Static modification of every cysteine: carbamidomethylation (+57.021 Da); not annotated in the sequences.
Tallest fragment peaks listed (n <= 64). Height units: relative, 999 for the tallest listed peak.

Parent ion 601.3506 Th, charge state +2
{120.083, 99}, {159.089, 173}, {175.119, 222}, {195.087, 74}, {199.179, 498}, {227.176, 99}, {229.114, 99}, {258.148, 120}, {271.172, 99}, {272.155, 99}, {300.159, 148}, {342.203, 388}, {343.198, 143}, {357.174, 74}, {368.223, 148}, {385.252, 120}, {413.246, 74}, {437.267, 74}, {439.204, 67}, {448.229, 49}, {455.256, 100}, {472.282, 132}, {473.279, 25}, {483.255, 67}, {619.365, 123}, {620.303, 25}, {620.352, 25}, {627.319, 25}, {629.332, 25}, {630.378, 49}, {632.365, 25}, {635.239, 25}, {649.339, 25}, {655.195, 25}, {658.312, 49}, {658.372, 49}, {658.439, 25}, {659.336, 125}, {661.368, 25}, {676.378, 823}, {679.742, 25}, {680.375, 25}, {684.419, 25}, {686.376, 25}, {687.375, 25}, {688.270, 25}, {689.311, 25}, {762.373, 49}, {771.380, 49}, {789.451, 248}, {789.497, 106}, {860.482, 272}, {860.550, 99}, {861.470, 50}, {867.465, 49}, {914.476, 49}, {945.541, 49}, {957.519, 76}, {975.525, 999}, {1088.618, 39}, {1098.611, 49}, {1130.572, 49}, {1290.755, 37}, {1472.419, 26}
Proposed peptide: LIDAIGFSPLR
Confidence: 0.99
Monoisotopic mass: 1200.6867 Da
Error: -0.0 ppm
Bonds covered: 9 of 10
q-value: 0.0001
From protein: Solute carrier family 26 member 3 (SLC26A3, G1TPL4)
Protein positions: 548-558
Species: Oryctolagus cuniculus
Labelled peaks: 975.525 y9; 676.378 y6; 199.179 a2; 342.203 b3; 860.482 y8; 789.451 y7; 175.119 y1; 368.223 y3-NH3; 472.282 y4; 619.365 y5; 385.252 y3; 455.256 y4-NH3; 120.083 imm F; 227.176 b2; 271.172 y2-NH3; 957.519 y9-H2O; 357.174 internal DAIG; 413.246 b4; 658.372 y6-H2O; 1088.618 y10

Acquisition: Sample source (organism): Oryctolagus cuniculus. Recorded for this sample: strain: paternal line R; material: seminal plasma; extract: 1D SDS-PAGE gel slices, in-gel trypsin digest. Protease for the digest: trypsin. Measured on TripleTOF 5600.